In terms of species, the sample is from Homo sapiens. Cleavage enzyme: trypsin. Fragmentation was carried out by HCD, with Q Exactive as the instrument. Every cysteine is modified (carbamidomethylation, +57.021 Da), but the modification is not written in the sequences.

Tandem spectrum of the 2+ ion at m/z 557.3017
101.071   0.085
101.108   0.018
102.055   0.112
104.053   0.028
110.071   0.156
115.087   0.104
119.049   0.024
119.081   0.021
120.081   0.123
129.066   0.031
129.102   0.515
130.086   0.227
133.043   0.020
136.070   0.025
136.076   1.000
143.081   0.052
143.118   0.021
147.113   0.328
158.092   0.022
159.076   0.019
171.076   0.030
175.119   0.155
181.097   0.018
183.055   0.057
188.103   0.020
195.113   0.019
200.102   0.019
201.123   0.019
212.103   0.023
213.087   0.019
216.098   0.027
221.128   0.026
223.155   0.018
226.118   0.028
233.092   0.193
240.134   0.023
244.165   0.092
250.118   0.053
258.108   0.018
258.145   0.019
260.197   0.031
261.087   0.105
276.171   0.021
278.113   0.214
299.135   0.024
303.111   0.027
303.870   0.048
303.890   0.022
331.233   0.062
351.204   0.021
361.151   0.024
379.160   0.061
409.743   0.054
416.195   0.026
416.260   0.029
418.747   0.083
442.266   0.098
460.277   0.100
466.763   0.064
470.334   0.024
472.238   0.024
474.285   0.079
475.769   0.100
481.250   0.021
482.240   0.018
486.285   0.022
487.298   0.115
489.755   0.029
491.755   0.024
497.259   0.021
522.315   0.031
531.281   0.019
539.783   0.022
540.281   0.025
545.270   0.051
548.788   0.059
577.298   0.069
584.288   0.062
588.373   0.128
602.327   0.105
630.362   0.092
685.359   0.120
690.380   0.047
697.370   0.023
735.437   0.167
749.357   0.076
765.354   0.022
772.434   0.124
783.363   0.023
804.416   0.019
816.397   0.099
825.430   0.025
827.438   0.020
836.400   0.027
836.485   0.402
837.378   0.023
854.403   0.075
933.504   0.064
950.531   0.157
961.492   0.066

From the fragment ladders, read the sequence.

The precursor is at m/z 557.3017, its charge is 2+, and its neutral mass is 1112.589 Da.

y series, C-terminal end first, starting from the mass of water plus a proton (19.018):
y1 147.113: +128.095 = K
y2 260.197: +113.084 = L/I
y3 331.233: +71.036 = A
y4 460.277: +129.044 = E
y5 588.373: +128.096 = K
y6 735.437: +147.064 = F
y7 836.485: +101.048 = T
y8 950.531: +114.046 = N
Going from the last y ion to the whole peptide (MH+): 163.07 = Y

b ladder from the N-terminus, baseline proton = 1.007:
b2 278.113: +277.106 = possibly N + Y (order not shown)
b3 379.160: +101.047 = T
b? 783.363: +404.203 = a gap, not read here
b? 854.403: +71.040 = A
Interval from the last b ion to the full peptide (MH+ less H2O): 241.18 = possibly K + L/I (order not shown)

The peptide that matches is YNTFKEALK, with a calculated mass of 1112.587 Da. The mass differences alone cannot distinguish L from I.

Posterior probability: 99%
Identified fragments: 136.076 is Y immonium | 129.102 is y1-18 | 836.485 is y7 | 147.113 is y1 | 130.086 is y1-17 | 278.113 is b2 | 735.437 is y6 | 950.531 is y8 | 588.373 is y5 | 120.081 is F immonium | 102.055 is E immonium | 261.087 is b2-17 | 475.769 is y8(2+) | 460.277 is y4 | 442.266 is y4-18 | 418.747 is y7(2+) | 854.403 is b7 | 933.504 is y8-17 | 466.763 is y8-18(2+) | 331.233 is y3 | 379.160 is b3 | 548.788 is precursor-17(2+) | 409.743 is y7-18(2+) | 250.118 is a2 | 260.197 is y2 | 216.098 is int. NT | 836.400 is b7-18 | 361.151 is b3-18 | 240.134 is int. KE-18 | 837.378 is b7-17 | 783.363 is b6 | 765.354 is b6-18 | 276.171 is int. FK | 188.103 is int. NT-28 | 258.145 is int. KE | 101.108 is K immonium